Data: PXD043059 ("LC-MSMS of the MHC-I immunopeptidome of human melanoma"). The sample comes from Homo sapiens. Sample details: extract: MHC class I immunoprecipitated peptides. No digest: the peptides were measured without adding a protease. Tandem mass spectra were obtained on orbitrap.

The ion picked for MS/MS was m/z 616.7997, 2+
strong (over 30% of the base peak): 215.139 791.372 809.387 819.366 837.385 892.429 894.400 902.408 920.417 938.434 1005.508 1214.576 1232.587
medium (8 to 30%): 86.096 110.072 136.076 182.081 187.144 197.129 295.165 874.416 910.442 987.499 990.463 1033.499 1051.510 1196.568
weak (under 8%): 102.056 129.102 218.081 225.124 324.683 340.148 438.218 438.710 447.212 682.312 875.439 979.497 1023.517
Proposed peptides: {"ELDERGHTLY": "99%"}
Modified residues: none; Molecular formula: C53H81N15O19; Precursor mass error: +1.2 ppm; Backbone bonds with an ion: 5 of 9; Precursor neutral mass: 1231.585 Da; Order taken from the database: E1-L2, E4-H7
Fragment annotation: {"920.417": "b(8)-18", "837.385": "b(7)", "938.434": "b(8)", "215.139": "a(2)", "819.366": "b(7)-18", "1232.587": "parent", "809.387": "a(7)", "86.096": "Imm-L/I", "990.463": "y(8)", "1033.499": "b(9)-18", "136.076": "Imm-Y", "1051.510": "b(9)", "295.165": "y(2)", "182.081": "y(1)", "910.442": "a(8)", "110.072": "Imm-H", "102.056": "a(1)", "1023.517": "a(9)", "225.124": "b(2)-18", "438.218": "y(7)^2", "875.439": "y(7)", "340.148": "b(3)-18", "682.312": "b(6)-18"}